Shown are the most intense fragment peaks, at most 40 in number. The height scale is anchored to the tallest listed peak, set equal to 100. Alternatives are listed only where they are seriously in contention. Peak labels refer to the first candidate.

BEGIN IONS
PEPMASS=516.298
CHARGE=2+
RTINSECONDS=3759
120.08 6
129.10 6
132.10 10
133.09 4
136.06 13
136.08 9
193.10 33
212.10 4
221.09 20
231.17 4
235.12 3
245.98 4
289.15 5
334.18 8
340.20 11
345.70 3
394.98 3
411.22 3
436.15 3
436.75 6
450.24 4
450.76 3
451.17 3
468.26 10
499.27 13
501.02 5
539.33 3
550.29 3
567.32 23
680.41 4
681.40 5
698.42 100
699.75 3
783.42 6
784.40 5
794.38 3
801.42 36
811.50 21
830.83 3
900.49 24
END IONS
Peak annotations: 132.10 -> y1, 231.17 -> y2, 698.42 -> y6, 811.50 -> y7, 221.09 -> b2, 334.18 -> b3, 801.42 -> b7, 900.49 -> b8, 783.42 -> b7-H2O, 784.40 -> b7-NH3, 193.10 -> a2, 212.10 -> int PN, 340.20 -> int PNK, 468.26 -> int PNKQ, 567.32 -> int PNKQV, 136.08 -> Y immonium
Hits:
  GYLPNKQVL, confident
Modified residues: none
Chemical formula: C48H78N12O13
Theoretical neutral mass: 1030.5811 Da
Protein match: GTP cyclohydrolase 1 (GCH1, P30793)
Location: 155-163
Taxon: Homo sapiens
Neutral mass: 1030.581 Da
Order not shown by the fragments: G1-Y2, P4-Q7

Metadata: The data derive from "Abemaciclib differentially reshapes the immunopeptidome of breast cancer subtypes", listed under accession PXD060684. The sample is from Homo sapiens. The study examines how the CDK4/6 inhibitor abemaciclib remodels the MHC class I immunopeptidome of breast cancer cells. This dataset covers HR+ CAMA-1 cells treated with abemaciclib or DMSO vehicle, with MHC-I associated peptides analysed by label-free LC-MS/MS. Sample details: strain: CAMA-1; material: cell line; health: breast adenocarcinoma (HR+); treatment: vehicle (DMSO). The peptides were measured without protease digestion. The instrument was LTQ FT.